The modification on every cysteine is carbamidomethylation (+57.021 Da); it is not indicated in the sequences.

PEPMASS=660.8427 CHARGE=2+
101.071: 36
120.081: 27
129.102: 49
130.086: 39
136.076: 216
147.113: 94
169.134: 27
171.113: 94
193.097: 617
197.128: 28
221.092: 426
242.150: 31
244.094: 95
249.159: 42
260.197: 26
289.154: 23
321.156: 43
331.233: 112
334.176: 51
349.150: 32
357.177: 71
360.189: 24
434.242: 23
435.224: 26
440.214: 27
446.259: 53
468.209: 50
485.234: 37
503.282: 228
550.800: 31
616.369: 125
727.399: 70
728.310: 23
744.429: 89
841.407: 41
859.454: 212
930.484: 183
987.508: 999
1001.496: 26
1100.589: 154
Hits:
1) GYIGADQLGDALK [99%]
Chemical formula: C58H93N15O20; Calculated mass: 1319.6721 Da; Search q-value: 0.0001; Protein match: Malate dehydrogenase (mdh2, Q7T334)
Ion assignments:
147.113  y1 +K
260.197  y2 +L
331.233  y3 +A
446.259  y4 +D
503.282  y5 +G
616.369  y6 +L
744.429  y7 +Q
859.454  y8 +D
930.484  y9 +A
987.508  y10 +G
1100.589  y11 +I
550.800  y11 2+
221.092  b2 +GY
334.176  b3 +I
129.102  y1-H2O
130.086  y1-NH3
727.399  y7-NH3
193.097  a2
171.113  int(IG)
242.150  int(QL)
244.094  int(DQ)
357.177  int(DQL)
101.071  imm. Q
136.076  imm. Y

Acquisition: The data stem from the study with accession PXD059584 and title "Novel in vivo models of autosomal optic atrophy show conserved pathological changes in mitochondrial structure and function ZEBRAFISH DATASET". organism=Danio rerio. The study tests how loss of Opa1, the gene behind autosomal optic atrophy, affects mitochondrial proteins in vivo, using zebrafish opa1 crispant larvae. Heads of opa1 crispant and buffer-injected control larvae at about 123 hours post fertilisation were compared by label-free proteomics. The sample: material: larval heads. Digestion of the proteins employed trypsin. The mass spectrometer used for acquisition was Q Exactive. Charge deconvolution was applied to those fragments whose charge was readable.